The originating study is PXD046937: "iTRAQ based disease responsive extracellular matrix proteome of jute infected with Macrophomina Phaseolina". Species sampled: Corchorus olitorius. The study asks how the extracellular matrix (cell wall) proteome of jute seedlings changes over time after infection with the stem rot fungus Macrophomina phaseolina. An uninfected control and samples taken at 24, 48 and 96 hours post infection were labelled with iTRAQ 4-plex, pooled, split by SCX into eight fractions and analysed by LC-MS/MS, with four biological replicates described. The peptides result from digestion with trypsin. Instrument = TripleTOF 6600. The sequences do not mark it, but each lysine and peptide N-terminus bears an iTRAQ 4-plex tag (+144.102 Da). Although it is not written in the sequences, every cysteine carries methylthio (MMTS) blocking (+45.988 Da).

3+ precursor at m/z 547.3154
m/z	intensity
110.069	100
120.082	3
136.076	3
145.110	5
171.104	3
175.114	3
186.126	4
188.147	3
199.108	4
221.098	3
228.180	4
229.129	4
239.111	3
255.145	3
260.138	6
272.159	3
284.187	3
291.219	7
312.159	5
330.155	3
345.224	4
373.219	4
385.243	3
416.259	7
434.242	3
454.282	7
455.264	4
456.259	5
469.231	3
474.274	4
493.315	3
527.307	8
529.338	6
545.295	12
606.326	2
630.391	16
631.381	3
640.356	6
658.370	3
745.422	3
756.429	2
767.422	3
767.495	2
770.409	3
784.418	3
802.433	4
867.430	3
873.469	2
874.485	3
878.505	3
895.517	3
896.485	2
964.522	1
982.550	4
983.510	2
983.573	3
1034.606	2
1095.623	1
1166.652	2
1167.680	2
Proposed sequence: DLTALSGAHTIGLAR
How sure: 99%
Mods: only the fixed ones
Formula: C68[13C]3H122N21[15N]O22
Theoretical neutral mass: 1638.9175 Da
Order not fixed by the main ion series: G12-R15
Annotation:
110.069	100	H immonium
120.082	3	none
136.076	3	none
145.110	5	whole tag
171.104	3	none
175.114	3	none
186.126	4	none
188.147	3	none
199.108	4	none
221.098	3	none
228.180	4	none
229.129	4	y2-NH3
239.111	3	none
255.145	3	none
260.138	6	b1
272.159	3	ALS internal
284.187	3	none
291.219	7	none
312.159	5	none
330.155	3	none
345.224	4	a2
373.219	4	b2
385.243	3	TIGL internal
416.259	7	y4
434.242	3	none
454.282	7	none
455.264	4	none
456.259	5	b3-H2O
469.231	3	none
474.274	4	b3
493.315	3	none
527.307	8	none
529.338	6	y5
545.295	12	b4
606.326	2	none
630.391	16	y6
631.381	3	none
640.356	6	none
658.370	3	none
745.422	3	b6
756.429	2	none
767.422	3	none
767.495	2	none
770.409	3	none
784.418	3	b7-H2O
802.433	4	b7
867.430	3	none
873.469	2	b8
874.485	3	none
878.505	3	none
895.517	3	y9
896.485	2	none
964.522	1	y10-H2O
982.550	4	y10
983.510	2	none
983.573	3	none
1034.606	2	none
1095.623	1	y11
1166.652	2	y12
1167.680	2	none